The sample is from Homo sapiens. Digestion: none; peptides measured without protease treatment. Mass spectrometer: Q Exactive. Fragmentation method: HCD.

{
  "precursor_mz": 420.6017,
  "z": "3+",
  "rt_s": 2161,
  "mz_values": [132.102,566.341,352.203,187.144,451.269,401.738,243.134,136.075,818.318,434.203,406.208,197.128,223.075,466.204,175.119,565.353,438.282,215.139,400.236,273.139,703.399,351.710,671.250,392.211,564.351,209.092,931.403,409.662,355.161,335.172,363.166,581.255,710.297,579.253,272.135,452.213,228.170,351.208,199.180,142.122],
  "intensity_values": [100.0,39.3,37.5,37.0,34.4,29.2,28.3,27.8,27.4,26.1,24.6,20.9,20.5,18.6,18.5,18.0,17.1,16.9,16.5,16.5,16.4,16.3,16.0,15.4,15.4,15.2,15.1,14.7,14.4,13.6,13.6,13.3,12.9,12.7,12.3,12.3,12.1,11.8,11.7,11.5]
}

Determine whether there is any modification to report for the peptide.
No, nothing to report.

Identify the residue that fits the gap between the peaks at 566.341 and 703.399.
The distance between the peaks is 137.058, which fits the residue mass of histidine (H), 137.059.

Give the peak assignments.
132.102  y1
438.282  b4
566.341  b5
703.399  b6
352.203  b6++
401.738  b7++
451.269  b8++

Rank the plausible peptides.
- RPALQHVVKVL | 0.99